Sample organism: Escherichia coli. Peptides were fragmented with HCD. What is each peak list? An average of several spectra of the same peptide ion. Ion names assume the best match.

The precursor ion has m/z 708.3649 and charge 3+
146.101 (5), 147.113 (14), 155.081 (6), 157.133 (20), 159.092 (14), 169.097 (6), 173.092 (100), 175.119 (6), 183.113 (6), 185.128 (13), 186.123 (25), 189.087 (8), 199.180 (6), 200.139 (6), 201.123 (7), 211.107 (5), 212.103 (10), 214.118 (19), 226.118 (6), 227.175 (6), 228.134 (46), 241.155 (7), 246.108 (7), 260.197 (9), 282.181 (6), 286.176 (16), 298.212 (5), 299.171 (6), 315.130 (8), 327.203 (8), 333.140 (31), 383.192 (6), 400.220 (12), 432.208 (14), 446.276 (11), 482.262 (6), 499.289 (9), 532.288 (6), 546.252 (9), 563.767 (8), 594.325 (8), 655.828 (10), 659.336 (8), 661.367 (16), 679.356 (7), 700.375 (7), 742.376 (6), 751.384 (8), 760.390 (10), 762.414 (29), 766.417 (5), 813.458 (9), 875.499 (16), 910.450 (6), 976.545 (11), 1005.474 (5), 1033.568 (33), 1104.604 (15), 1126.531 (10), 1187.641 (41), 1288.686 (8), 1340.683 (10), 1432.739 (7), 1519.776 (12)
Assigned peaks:
b2: 173.09
int(LN): 228.13
y11-H2O: 1187.64
y9: 1033.57
y6: 762.41
int(NV-CO): 186.12
int(AL-CO): 157.13
int(NV): 214.12
b3: 286.18
y5: 661.37
y7: 875.50
y10: 1104.60
y1: 147.11
imm. W: 159.09
int(AL): 185.13
b4: 400.22
y8: 976.55
y3: 446.28
y2: 260.20
b5: 499.29
int(TS): 189.09
int(LNV): 327.20
y11-H2O++: 594.33
int(ALN): 299.17
int(LN-CO): 200.14
b2-H2O: 155.08
y17-H2O++: 910.45
b4-NH3: 383.19
b5-NH3: 482.26
Rank 1: TALNVS[Carbamidomethyl]GSMTAGTLTSQWLK
Certainty: near certain, 99%
Other contenders: none found
Modified residues: carbamidomethylation on S6 | Chemical formula: C91H151N25O31S | Calculated monoisotopic mass: 2122.0729 Da | Share of listed intensity explained: 65% | Species: Escherichia coli | Residues the ladder does not order: T1-A2, S6-T10, S16-Q17